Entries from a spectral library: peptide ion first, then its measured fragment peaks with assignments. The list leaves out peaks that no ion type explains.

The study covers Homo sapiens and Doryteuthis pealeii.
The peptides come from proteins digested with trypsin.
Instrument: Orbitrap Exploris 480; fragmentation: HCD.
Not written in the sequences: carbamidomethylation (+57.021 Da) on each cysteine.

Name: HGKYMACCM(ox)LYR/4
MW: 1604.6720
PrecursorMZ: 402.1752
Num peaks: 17
158.0925 14 y1-NH3
175.1187 82 y1
195.0874 21 b2
232.0745 9 int(AC)
321.1548 17 y2-NH3
323.1819 13 b3
338.1818 100 y2
386.1743 17 p-CH4SO 4+
386.4257 20 p-CH4SO 4+ isotope
424.6806 19 b7 2+
451.2657 60 y3
468.2356 9 b4-H2O
504.6964 8 b8 2+
534.3032 11 y4-CH4SO
694.3291 21 y5-CH4SO
854.3680 8 y6-CH4SO
925.4005 8 y7-CH4SO
Certainty: 95%

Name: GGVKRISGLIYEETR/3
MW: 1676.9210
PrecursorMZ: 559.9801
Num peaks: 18
157.0964 18 int(GV)
158.0920 9 y1-NH3
173.1278 7 int(IS-CO)
175.1182 41 y1
183.1120 10 int(IS-H2O)
201.1226 16 int(IS)
276.1656 31 y2
405.2078 15 y3
434.7693 21 b9 2+
534.2491 38 y4
697.3115 100 y5
732.9074 14 y12 2+
755.4492 13 b8
810.3978 20 y6
840.5405 20 a9
868.5327 44 b9
953.6243 12 a10
981.6193 14 b10
Certainty: 99%

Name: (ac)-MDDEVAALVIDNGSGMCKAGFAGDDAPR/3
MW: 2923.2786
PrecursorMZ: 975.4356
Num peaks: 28
245.0772 29 int(DE)
256.1657 15 int(AAL)
289.0841 17 b2
343.2089 44 y3
355.2345 18 int(VAAL)
360.1034 59 int(DDE)
404.1118 25 b3
458.2352 25 y4
515.1450 16 b4-H2O
533.1548 100 b4
630.2843 19 y6
632.2227 55 b5
701.3214 26 y7
703.2598 47 b6
774.2935 34 b7
798.8480 22 y16 2+
848.3898 19 y8
855.8661 31 y17 2+
905.4119 47 y9
913.3801 37 y18 2+
969.9202 26 y19 2+
1019.4629 23 y20 2+
1067.4885 18 y21-NH3 2+
1076.0023 27 y21 2+
1111.5291 22 y22 2+
1147.0437 44 y23 2+
1147.5416 68 y23 2+ isotope
1825.7584 28 y18
Certainty: 99%